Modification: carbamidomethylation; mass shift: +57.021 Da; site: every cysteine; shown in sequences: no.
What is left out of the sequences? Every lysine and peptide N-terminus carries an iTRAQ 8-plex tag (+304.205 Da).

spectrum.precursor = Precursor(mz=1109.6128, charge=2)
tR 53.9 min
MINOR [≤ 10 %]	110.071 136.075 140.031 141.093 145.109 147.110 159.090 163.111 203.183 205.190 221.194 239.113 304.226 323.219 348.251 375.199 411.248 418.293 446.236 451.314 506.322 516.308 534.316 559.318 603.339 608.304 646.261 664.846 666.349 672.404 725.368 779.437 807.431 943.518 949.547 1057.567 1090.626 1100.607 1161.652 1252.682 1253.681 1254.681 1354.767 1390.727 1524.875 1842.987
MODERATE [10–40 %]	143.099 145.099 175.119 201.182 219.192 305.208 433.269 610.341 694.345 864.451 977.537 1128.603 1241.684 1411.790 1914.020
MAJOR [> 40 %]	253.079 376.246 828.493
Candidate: AGTCLGILANDGVILAAER [secure, 99%]
Mods: only the fixed ones
Elemental formula: C88[13C]7H164N27[15N]O30S
Calculated mass: 2217.2094 Da
Error: +0.7 ppm
Matched intensity: 50%
Bond coverage: 16 of 18
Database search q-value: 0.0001
Species: Penaeus vannamei
Measured neutral mass: 2217.211 Da
Cleavage: one end was not made by the enzyme
Identified fragments: 175.119 = y_1; 348.251 = a_1; 375.199 = y_3; 376.246 = b_1; 433.269 = b_2; 446.236 = y_4; 506.322 = a_3; 516.308 = b_3-H2O; 534.316 = b_3; 559.318 = y_5; 666.349 = a_4; 672.404 = y_6; 694.345 = b_4; 779.437 = a_5; 807.431 = b_5; 828.493 = y_8; 864.451 = b_6; 943.518 = y_9; 949.547 = a_7; 977.537 = b_7; 1057.567 = y_10; 1090.626 = b_8; 1100.607 = parent-H2O^2; 1128.603 = y_11; 1161.652 = b_9; 1241.684 = y_12; 1354.767 = y_13; 1390.727 = b_11; 1411.790 = y_14; 1524.875 = y_15; 1842.987 = y_18

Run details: Organism: Penaeus vannamei. Sample details: material: hepatopancreas; treatment: white spot syndrome virus infection; time: 12 h post infection. Digestion of the proteins employed trypsin. Measured on Q Exactive HF.